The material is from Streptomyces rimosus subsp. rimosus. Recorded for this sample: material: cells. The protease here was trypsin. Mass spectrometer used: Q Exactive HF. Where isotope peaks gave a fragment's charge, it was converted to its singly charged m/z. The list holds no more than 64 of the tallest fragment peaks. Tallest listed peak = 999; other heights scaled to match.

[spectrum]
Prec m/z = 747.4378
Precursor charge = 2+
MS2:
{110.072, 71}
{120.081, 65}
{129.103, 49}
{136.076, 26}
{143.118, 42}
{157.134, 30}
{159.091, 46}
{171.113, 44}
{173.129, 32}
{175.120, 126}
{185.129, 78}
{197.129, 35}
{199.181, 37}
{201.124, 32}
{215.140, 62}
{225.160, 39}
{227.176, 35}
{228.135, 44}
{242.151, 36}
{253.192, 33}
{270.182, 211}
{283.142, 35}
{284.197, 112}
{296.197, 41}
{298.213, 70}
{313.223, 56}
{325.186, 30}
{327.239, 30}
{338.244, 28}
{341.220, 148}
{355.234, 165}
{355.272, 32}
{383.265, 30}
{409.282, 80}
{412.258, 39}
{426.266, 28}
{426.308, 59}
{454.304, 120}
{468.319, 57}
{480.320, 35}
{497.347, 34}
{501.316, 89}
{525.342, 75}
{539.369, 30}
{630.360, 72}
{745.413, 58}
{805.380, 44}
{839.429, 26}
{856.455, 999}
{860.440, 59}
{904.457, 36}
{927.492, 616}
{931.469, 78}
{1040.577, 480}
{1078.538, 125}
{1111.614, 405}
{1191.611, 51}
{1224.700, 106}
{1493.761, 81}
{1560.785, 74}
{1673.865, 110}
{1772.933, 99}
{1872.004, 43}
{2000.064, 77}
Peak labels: 175.120 is y1 +R, 501.316 is y5, 630.360 is y6 +E, 856.455 is y8 +PE, 927.492 is y9 +A, 1040.577 is y10 +L, 1111.614 is y11 +A, 1224.700 is y12 +L, 270.182 is b3 +VGI, 383.265 is b4 +L, 454.304 is b5 +A, 839.429 is y8-NH3, 129.103 is a2, 355.272 is a4, 426.308 is a5, 143.118 is int. GI-CO, 157.134 is int. LA-CO, 171.113 is int. GI, 185.129 is int. LA, 199.181 is int. IL-CO, 227.176 is int. IL, 228.135 is int. GLG, 284.197 is int. GIL, 298.213 is int. ILA, 355.234 is int. GILA
Top candidate: VGILALAPEEGLGVR
ID confidence: 99%
Alternatives: none in contention
Elemental formula: C67H116N18O20
Calculated mass: 1492.8613 Da
Mass error: -0.2 ppm
Explained intensity: 65%
Backbone bonds with an ion: 8 of 14
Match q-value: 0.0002
Source protein: Crotonyl-CoA reductase (ccrA2, A0ABY3YSF7)
Position in protein: 413-427
Measured neutral mass: 1492.861 Da
Order not fixed by the main ion series: V1-I3, P8-E9, G11-V14